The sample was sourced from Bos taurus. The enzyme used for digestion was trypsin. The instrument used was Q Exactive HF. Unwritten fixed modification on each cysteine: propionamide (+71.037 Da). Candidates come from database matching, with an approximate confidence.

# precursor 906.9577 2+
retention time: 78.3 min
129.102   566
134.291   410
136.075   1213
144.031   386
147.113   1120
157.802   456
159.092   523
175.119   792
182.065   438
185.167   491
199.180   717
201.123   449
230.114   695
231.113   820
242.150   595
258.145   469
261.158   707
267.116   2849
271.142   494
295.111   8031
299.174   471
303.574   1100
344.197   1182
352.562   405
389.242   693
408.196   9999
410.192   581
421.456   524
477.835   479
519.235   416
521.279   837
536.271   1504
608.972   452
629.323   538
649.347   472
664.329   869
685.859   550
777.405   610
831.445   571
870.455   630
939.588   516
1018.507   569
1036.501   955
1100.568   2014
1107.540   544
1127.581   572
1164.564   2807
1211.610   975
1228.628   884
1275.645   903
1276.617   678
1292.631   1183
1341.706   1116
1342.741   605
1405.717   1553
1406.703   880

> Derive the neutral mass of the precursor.
1811.901 Da, which is the difference m/z − 1.00728 multiplied by 2.

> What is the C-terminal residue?
Lysine [K].

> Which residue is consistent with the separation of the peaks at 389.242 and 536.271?
They sit 147.029 apart, and that matches methionine (M) with oxidation (residue mass 147.035).

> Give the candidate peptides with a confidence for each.
M(ox)FLLQGAQMLQM(ox)LEK
Conf.: secure, 99%

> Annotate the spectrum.
| m/z | ion |
|---|---|
| 147.113 | y1 +K |
| 389.242 | y3 +LE |
| 536.271 | y4 +M(ox) |
| 664.329 | y5 +Q |
| 1107.540 | y9 |
| 1164.564 | y10 +G |
| 1292.631 | y11 +Q |
| 1405.717 | y12 +L |
| 295.111 | b2 +M(ox)F |
| 408.196 | b3 +L |
| 521.279 | b4 +L |
| 649.347 | b5 +Q |
| 777.405 | b7 +GA |
| 1036.501 | b9 +QM |
| 129.102 | y1-H2O |
| 258.145 | y2-H2O |
| 1018.507 | y8-H2O |
| 1228.628 | y11-CH4SO |
| 231.113 | b2-CH4SO |
| 344.197 | b3-CH4SO |
| 267.116 | a2 |
| 242.150 | internal LQ |
| 261.158 | internal FL |
| 299.174 | internal LQG |

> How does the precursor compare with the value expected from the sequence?
The m/z calculates to 906.9565, so the error is +1.4 ppm.

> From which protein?
Glycine N-acyltransferase (GLYAT, Q2KIR7), residues 1 to 15; it is shared, with other genes numbering 1.

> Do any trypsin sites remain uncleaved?
None.

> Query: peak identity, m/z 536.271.
Assignment for m/z 536.271: y4, i.e. the last 4 residues (MLEK), charge 1+.